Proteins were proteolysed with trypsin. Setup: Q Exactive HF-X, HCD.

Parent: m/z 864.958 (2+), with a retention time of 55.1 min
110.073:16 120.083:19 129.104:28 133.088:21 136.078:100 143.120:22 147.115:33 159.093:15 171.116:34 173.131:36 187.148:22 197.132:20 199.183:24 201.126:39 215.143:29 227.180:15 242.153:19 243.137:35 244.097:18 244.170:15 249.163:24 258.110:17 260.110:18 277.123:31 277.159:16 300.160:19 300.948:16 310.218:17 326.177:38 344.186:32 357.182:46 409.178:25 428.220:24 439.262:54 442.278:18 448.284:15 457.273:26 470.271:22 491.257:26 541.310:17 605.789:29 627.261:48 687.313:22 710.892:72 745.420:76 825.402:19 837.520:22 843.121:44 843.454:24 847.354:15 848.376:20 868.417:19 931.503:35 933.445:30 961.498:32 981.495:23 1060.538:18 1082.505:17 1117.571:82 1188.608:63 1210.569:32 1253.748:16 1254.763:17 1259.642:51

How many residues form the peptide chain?
Length: 17 residues.

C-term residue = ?
Lysine, written K.

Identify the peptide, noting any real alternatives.
  GLADLAAGEWPEATVTK - 99%

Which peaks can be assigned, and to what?
  129.104 y1-H2O+
  143.120 a2+
  147.115 y1+
  159.093 W immonium
  171.116 b2+
  242.153 b3+
  258.110 int AGE
  300.160 int LAD
  357.182 b4+
  448.284 y4+
  470.271 b5+
  541.310 b6+
  745.420 y7+
  931.503 y8+
  1060.538 y9+
  1117.571 y10+
  1188.608 y11+
  1259.642 y12+

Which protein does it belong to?
Lactate utilization protein C (CNY62_08475, A0A291BZ09, Brochothrix thermosphacta), residues 103 to 119 (not unique: other genes encoding it, 1).

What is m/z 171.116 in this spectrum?
It is b2+ at m/z 171.116: the first 2 residues (GL), charge 1+.

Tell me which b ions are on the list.
b2, b3, b4, b5 and b6.

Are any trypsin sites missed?
None.